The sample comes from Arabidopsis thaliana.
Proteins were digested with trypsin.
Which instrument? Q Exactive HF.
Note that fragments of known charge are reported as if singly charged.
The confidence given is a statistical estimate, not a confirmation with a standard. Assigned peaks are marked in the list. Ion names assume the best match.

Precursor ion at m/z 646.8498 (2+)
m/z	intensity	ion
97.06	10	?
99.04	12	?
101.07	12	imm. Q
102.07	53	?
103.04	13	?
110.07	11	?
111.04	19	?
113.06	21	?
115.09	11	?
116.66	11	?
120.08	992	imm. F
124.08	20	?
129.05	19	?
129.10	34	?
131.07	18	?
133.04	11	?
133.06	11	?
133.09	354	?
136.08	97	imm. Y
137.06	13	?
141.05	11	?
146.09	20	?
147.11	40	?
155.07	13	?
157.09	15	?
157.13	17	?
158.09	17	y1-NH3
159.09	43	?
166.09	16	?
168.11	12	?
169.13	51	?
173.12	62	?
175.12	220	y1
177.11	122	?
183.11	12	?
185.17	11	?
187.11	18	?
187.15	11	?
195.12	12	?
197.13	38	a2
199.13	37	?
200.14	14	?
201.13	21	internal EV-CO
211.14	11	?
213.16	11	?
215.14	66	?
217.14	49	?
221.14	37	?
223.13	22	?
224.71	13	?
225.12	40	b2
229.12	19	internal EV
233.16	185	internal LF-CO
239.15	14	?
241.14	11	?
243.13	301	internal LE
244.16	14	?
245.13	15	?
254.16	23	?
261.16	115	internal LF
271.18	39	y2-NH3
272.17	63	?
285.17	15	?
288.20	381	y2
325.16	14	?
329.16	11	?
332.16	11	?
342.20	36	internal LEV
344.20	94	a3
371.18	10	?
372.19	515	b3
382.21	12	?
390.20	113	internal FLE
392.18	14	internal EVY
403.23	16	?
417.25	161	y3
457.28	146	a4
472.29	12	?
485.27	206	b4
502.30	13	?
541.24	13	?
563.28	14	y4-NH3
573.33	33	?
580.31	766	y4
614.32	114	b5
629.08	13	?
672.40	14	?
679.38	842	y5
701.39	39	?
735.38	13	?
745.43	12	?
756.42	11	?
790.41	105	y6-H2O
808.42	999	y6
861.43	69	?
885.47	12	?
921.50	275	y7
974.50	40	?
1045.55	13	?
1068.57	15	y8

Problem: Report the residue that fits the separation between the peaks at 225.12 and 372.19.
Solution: The gap is 147.07, which matches phenylalanine (F), residue mass 147.07.

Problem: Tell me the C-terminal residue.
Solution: R, arginine.

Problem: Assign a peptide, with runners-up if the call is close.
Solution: [-17.0265]-QLFLEVYELR
Certainty: almost certain

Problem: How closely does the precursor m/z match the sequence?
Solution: The calculated value is m/z 646.8479, and the resulting error is +2.9 ppm.

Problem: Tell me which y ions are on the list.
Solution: y1, y2, y3, y4, y5, y6, y7 and y8.

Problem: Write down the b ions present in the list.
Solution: b2, b3, b4 and b5.